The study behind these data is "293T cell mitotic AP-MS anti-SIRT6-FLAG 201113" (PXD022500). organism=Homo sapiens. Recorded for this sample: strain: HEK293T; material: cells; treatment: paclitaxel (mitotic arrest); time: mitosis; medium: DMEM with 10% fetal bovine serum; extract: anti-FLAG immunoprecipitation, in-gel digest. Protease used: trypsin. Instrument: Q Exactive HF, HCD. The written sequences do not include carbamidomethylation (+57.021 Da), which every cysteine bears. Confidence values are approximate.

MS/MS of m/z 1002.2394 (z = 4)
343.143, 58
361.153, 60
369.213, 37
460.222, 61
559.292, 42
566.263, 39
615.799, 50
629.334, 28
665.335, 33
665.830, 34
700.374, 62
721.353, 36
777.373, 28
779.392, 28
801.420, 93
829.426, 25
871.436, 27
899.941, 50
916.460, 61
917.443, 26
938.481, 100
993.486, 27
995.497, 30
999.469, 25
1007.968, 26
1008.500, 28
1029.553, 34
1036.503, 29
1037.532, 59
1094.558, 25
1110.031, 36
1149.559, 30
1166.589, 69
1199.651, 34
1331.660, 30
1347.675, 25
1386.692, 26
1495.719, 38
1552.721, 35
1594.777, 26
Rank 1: no confident match